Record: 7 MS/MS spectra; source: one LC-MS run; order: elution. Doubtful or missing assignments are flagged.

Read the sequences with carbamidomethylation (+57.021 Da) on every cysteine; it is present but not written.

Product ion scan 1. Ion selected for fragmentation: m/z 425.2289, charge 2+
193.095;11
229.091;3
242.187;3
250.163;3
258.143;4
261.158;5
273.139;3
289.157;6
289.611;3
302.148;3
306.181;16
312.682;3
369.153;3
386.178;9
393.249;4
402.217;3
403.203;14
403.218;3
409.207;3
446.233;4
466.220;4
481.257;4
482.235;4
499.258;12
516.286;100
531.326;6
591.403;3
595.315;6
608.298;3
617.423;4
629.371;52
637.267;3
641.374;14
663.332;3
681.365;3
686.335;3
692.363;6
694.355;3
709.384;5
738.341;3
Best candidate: not identified

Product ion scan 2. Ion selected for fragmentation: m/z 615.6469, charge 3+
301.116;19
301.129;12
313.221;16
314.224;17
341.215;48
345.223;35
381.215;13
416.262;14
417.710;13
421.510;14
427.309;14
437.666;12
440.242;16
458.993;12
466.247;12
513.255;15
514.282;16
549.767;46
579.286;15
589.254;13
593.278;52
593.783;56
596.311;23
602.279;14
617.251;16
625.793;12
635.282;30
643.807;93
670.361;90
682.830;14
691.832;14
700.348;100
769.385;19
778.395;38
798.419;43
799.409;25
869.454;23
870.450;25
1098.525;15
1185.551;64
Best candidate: not identified

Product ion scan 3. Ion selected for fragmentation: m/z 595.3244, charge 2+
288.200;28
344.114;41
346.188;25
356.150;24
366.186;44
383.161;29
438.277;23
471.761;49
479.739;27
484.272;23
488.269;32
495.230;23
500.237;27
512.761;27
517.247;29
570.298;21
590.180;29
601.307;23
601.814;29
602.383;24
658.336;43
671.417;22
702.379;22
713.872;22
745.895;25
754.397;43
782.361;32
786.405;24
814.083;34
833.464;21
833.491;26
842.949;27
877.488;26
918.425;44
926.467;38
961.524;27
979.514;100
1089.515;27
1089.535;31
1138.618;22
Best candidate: not identified

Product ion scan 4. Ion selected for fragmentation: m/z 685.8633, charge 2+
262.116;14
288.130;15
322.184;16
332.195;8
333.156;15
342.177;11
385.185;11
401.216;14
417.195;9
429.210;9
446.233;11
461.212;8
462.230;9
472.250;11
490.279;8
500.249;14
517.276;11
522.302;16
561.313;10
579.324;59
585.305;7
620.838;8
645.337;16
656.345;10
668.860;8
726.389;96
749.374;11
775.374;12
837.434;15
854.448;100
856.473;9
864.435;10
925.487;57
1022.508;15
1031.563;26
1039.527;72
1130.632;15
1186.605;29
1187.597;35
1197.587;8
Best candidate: ALFNAQFGSIFR
Conf.: 0.99
Alternatives: n/a
Annotation:
854.448,y7
726.389,y6
1039.527,y9
579.324,y5
925.487,y8
1186.605,y10
645.337,b6
322.184,y2
522.302,y4
333.156,int FNA
1022.508,y9-NH3
837.434,y7-NH3
262.116,int FN
500.249,b5-NH3
775.374,b7-NH3
517.276,b5
446.233,b4
561.313,y5-H2O
429.210,b4-NH3
332.195,b3
461.212,int FNAQ

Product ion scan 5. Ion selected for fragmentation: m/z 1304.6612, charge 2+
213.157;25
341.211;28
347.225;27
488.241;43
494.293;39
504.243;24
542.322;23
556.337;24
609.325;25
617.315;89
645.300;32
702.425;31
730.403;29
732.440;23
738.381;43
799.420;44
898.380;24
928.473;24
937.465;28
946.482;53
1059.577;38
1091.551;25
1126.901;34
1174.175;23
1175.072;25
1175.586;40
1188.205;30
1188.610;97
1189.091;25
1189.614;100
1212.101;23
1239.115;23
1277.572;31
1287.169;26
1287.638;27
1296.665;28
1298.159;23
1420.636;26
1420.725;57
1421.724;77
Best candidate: IFEQVLSELEPLCLAEQDFISK
Conf.: 0.90
Alternatives: n/a
Annotation:
1189.614,b10 13C
1188.610,b10
1421.724,y12 13C
1420.725,y12
946.482,b8
799.420,b7-H2O
494.293,y4
1059.577,b9
730.403,b6
937.465,y8
347.225,y3
609.325,y5
928.473,b8-H2O
504.243,int FEQV
1239.115,y21-H2O(2+)

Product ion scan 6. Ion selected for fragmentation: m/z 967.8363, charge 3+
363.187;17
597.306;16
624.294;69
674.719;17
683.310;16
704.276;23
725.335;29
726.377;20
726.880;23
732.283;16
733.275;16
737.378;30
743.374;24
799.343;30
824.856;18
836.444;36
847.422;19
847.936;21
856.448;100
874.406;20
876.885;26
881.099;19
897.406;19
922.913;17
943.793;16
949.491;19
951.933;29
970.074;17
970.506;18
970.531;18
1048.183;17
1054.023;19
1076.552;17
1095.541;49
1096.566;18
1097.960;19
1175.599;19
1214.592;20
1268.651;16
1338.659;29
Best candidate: TLNREEIPVNDGIELLQMVLNFDTK
Conf.: 0.90
Alternatives: n/a
Annotation:
856.448,b7
624.294,y5
1095.541,y9
836.444,y7
737.378,y6
1338.659,b12
743.374,b6
726.880,b13(2+) 13C
726.377,b13(2+)
949.491,y8-H2O
363.187,y3
597.306,b5-NH3

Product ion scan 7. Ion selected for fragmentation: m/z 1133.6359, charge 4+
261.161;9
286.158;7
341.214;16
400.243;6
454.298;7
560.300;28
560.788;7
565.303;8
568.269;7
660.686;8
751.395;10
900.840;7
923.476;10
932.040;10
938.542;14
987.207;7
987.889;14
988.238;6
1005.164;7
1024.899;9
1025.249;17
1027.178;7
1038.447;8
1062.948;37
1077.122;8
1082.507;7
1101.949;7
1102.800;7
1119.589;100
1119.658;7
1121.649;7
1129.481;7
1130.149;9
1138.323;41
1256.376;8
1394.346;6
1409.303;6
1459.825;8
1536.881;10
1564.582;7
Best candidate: WVIPELIGHTIVTVLLLMSLHWFIFLLNLPVATWNIYR
Conf.: 0.60
Alternatives: n/a
Annotation:
1119.589,y9
1138.323,b29(3+)
560.300,y9(2+)
1536.881,b26(2+)
751.395,y5
923.476,y7
1024.899,y25(3+)
261.161,int FI
1459.825,b13
565.303,y4
454.298,int LLNL
286.158,b2

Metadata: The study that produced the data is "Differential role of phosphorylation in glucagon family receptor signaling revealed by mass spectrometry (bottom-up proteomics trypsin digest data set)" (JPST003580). Species sampled: Homo sapiens. Sample conditions: strain: FreeStyle 293-F; material: cells; treatment: vehicle (DMSO); time: 10 min. The proteins had been digested by trypsin.